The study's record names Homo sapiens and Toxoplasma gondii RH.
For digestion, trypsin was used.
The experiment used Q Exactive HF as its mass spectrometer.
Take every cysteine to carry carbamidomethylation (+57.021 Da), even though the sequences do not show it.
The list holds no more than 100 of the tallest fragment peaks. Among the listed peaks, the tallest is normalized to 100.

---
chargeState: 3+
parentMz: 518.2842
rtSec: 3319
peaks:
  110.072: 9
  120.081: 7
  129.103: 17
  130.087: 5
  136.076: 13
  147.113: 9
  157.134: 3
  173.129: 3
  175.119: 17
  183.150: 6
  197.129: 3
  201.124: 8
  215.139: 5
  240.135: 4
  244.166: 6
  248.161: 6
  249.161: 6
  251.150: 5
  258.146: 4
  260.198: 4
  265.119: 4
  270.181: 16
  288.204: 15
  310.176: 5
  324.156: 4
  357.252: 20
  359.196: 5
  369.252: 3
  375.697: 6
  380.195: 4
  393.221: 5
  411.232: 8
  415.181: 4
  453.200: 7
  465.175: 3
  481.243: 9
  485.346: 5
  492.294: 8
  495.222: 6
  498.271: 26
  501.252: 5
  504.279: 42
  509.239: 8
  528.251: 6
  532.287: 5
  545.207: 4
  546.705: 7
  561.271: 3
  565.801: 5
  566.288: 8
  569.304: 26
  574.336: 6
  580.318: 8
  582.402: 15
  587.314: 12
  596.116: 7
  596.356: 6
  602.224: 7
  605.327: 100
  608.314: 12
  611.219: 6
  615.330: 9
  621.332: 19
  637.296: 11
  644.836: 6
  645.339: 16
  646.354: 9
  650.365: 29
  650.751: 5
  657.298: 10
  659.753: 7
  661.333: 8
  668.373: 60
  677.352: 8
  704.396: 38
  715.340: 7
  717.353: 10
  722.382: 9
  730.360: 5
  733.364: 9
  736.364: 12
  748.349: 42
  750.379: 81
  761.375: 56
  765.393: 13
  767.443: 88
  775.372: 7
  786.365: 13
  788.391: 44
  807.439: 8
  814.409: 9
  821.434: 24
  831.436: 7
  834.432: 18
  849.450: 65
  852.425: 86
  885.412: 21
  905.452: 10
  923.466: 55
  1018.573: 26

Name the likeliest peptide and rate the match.
LQLHEEVVTGAQTK, 99%

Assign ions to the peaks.
imm H 110.072, y1-H2O 129.103, y1-NH3 130.087, y1 147.113, VTG-H2O internal 240.135, y2 248.161, VTG internal 258.146, y3-NH3 359.196, b6 2+ 375.697, LHE internal 380.195, b4 492.294, HEEV internal 495.222, y5 504.279, LHEE internal 509.239, y6-H2O 587.314, y6 605.327, b5 621.332, b12-NH3 2+ 644.836, y7 704.396, a6 722.382, b6 750.379, b7-H2O 831.436, b7 849.450

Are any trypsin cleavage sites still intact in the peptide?
None present.